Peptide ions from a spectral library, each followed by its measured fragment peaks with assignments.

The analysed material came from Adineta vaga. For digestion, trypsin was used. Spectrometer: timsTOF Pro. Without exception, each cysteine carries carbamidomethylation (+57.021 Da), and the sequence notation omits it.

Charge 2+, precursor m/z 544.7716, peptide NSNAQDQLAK
773.419|100% (y7+)
984.479|76%
574.322|71% (y5+)
1087.550|60%
841.356|59%
887.459|55% (y8+)
702.379|36% (y6+)
1071.526|27%
850.351|24%
537.244|24%
897.420|23%
712.369|22%
767.334|21%
479.176|21%
684.359|20% (y6-H2O+)
489.711|20%
459.290|19% (y4+)
609.233|19%
839.382|19%
726.326|17%
955.463|16%
870.428|16% (y8-NH3+)
536.267|15% (p-NH3++)
369.143|14%
536.720|14%
556.272|14%
316.120|13% (b3+)
961.346|13%
666.354|13%
495.782|12%
557.311|12%
974.494|12% (y9+)
741.286|12% (b7-NH3+)
504.728|12%
685.336|11%
299.099|11% (b3-NH3+)
653.263|11%
402.219|11%
627.314|10%
478.749|10% (y9-H2O++)
Reliability: very high, 99%

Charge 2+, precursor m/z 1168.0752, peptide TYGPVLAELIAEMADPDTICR
2335.133|100% (p+)
5000.001|92%
761.361|21% (y6+)
876.388|12% (y7+)
1278.544|9% (y11+)
947.424|8% (y8+)
1078.465|8% (y9+)
1057.594|7% (b10+)
1207.507|7% (y10+)
944.509|6% (b9+)
2071.023|6% (y19+)
631.345|5% (b6+)
2317.121|5%
831.427|5% (b8+)
702.383|4% (b7+)
1128.631|4% (b11+)
613.335|3% (b6-H2O+)
1391.629|3% (y12+)
1039.584|3% (b10-H2O+)
1257.671|3% (b12+)
926.499|3% (b9-H2O+)
2013.999|3% (y18+)
684.372|2% (b7-H2O+)
518.262|2% (b5+)
549.282|2% (y4+)
1110.618|2% (b11-H2O+)
603.351|2% (a6+)
335.150|2% (y2+)
1574.777|2% (b15+)
1504.713|2% (y13+)
813.418|2% (b8-H2O+)
793.482|2%
680.397|1%
500.252|1% (b5-H2O+)
1459.750|1% (b14+)
864.518|1%
1388.716|1% (b13+)
448.234|1% (y3+)
567.314|1%
Reliability: very high, 99%